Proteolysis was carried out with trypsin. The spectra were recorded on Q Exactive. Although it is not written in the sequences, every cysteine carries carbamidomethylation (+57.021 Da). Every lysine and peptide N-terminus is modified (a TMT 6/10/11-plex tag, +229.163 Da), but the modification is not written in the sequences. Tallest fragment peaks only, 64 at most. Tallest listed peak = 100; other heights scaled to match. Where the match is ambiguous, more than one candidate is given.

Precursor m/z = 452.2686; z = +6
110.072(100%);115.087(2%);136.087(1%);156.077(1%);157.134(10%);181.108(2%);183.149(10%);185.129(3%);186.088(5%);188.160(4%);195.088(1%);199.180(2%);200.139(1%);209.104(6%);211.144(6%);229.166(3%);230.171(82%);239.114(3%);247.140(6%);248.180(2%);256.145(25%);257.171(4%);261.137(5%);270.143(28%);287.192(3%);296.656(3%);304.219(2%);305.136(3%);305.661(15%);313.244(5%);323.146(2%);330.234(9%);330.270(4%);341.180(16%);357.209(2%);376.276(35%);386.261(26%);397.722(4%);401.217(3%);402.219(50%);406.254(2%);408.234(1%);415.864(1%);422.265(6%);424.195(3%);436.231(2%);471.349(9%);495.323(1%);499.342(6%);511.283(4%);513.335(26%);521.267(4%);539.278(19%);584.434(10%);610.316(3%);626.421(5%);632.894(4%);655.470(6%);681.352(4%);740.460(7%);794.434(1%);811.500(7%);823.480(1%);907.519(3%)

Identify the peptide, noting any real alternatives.
GDHAALLKPLANTHANIHK (prob. 99%)

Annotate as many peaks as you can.
ion	m/z
H immonium	110.072
int(AL-CO)	157.134
int(HA-CO)	181.108
int(PL-CO)	183.149
int(AL)	185.129
int(AN)	186.088
int(HA)	209.104
int(PL)	211.144
intact tag	230.171
int(TH)	239.114
y2²⁺	257.171
b3-H2O²⁺	261.137
b3²⁺	270.143
b1	287.192
b4-H2O²⁺	296.656
b4²⁺	305.661
int(HAN)	323.146
b5²⁺	341.180
y1	376.276
b6²⁺	397.722
b2	402.219
y5²⁺	406.254
b8³⁺	422.265
int(ANTH)	424.195
int(HANI)	436.231
int(LK)	471.349
y2-H2O	495.323
a3	511.283
y2	513.335
b3-H2O	521.267
b3	539.278
int(LLK)	584.434
b4	610.316
y3	626.421
b8²⁺	632.894
int(ALLK)	655.470
b5	681.352
y4	740.460
b6	794.434
y5	811.500
b7	907.519

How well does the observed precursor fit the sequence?
Taking 452.2715 as the calculated m/z, the error equals -6.4 ppm.

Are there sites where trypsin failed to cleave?
Missed sites: 0.

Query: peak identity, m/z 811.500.
m/z 811.500 = y5; the last 5 residues (ANIHK), charge 1+.

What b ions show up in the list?
b1, b2, b3, b4, b5, b6, b7 and b8.